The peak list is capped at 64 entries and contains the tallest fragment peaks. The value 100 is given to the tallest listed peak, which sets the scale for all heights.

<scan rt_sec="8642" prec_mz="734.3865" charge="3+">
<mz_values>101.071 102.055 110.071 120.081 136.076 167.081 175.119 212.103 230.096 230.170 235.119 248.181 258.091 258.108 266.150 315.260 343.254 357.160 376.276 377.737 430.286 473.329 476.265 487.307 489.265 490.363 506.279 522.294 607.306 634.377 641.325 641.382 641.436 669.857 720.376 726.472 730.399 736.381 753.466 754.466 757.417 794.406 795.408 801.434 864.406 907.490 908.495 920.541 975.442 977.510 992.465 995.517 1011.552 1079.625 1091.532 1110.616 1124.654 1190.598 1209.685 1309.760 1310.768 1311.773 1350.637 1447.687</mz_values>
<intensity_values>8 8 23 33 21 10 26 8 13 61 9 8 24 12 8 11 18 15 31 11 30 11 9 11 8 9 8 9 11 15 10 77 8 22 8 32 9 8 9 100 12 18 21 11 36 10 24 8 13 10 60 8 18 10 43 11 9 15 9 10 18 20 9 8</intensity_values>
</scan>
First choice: (tmt)-ISPNLPC(cam)VVQEGAMVMAR
Estimated probability: 0.99
PTMs: a TMT 6/10/11-plex tag on the N-terminus and carbamidomethylation on C7; Elemental formula: C91[13C]4H162N25[15N]O27S3; Matched intensity: 59%; Bonds covered: 12 of 17; Protein: Pyrroline-5-carboxylate reductase (PYCR3, A0ABI7VU80); Observed mass: 2200.138 Da; Order not fixed by the main ion series: P3-N4, E11-A13, V15-A17
Fragment annotation: {"immonium Q": 101.071, "immonium E": 102.055, "y(1)": 175.119, "internal PN": 212.103, "internal PC(cam)-CO": 230.096, "tag ion": 230.170, "internal PC(cam)": 258.091, "internal QE": 258.108, "a(1)": 315.260, "b(1)": 343.254, "internal PC(cam)V": 357.160, "b(2)": 430.286, "y(4)": 476.265, "y(5)": 607.306, "b(4)": 641.382, "a(5)": 726.472, "b(5)": 754.466, "y(8)": 864.406, "y(9)-NH3": 975.442, "y(9)": 992.465, "b(7)": 1011.552, "y(10)": 1091.532, "b(8)": 1110.616, "y(11)": 1190.598, "b(9)": 1209.685, "y(12)": 1350.637, "y(13)": 1447.687}

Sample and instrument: Taxon: Felis catus. The sample: material: kidney medulla. Protease used: trypsin. Instrument: Orbitrap Fusion Lumos.